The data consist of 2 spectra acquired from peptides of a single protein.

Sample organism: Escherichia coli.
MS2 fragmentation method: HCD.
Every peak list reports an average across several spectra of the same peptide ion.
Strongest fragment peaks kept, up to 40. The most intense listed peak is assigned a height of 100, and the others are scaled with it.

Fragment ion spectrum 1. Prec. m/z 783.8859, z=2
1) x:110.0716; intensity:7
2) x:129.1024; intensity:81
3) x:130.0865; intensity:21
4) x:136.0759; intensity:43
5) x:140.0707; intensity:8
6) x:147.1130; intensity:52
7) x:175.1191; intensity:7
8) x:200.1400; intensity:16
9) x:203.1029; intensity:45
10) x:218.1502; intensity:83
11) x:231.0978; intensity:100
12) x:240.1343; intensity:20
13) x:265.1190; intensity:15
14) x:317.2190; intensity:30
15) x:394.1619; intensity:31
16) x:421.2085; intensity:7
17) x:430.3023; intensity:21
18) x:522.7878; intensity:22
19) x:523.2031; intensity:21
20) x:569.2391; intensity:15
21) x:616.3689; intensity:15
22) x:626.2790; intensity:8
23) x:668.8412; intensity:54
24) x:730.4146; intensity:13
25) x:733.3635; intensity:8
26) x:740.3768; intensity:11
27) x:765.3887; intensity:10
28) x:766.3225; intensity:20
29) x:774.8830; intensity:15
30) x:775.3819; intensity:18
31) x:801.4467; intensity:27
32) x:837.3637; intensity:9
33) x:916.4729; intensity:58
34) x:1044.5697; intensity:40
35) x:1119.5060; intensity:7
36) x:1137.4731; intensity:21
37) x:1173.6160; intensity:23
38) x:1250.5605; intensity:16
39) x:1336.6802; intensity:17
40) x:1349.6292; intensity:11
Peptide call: TEYEKDANGELVAK
How sure: very strong, 99%
Labelled peaks:
y1-18 129.1024
y1-17 130.0865
imm(Y) 136.0759
y1 147.1130
y2-18 200.1400
a2 203.1029
y2 218.1502
b2 231.0978
y3 317.2190
b3 394.1619
int. YEK 421.2085
y4 430.3023
y10(2+) 522.7878
b4 523.2031
b10(2+) 569.2391
y6 616.3689
y12(2+) 668.8412
y7 730.4146
y13(2+) 733.3635
b6 766.3225
p-18(2+) 774.8830
p-17(2+) 775.3819
y8 801.4467
b7 837.3637
y9 916.4729
y10 1044.5697
b10 1137.4731
y11 1173.6160
b11 1250.5605
y12 1336.6802
b12 1349.6292

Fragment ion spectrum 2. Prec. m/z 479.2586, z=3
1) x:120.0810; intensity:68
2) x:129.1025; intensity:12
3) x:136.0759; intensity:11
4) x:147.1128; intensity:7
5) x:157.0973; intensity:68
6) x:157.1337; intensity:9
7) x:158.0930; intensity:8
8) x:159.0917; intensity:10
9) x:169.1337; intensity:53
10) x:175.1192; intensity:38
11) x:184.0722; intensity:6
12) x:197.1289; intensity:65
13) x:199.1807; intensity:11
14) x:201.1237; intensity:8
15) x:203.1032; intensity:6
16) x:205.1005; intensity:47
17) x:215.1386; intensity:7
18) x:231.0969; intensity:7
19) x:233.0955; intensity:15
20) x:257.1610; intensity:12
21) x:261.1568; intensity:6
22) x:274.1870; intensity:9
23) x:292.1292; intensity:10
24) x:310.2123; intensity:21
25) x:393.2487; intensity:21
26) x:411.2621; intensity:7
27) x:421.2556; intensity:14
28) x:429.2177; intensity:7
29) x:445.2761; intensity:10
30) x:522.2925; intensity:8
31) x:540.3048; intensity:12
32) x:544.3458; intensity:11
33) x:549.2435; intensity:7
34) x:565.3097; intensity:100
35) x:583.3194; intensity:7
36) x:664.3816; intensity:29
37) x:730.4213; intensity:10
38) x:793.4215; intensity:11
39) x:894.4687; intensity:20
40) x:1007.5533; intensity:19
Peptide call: TMPVITEVSGFVR
How sure: very strong, 99%
Labelled peaks:
imm(F) 120.0810
y1-17 158.0930
int. PV-28 169.1337
y1 175.1192
int. PV 197.1289
int. TE-28 203.1032
a2 205.1005
int. IT 215.1386
int. TE 231.0969
b2 233.0955
y2-17 257.1610
y2 274.1870
int. SGF 292.1292
int. PVI 310.2123
int. PVIT 411.2621
y3 421.2556
b4 429.2177
int. PVITE 540.3048
y5 565.3097
y6 664.3816
y7 793.4215
y8 894.4687
y9 1007.5533

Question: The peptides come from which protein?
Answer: DNA-directed RNA polymerase subunit beta' (rpoC, P0A8T7).

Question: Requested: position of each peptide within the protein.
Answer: TEYEKDANGELVAK (553-566), TMPVITEVSGFVR (1024-1036).

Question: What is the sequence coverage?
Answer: In residues: 27 of 1407, or 2%.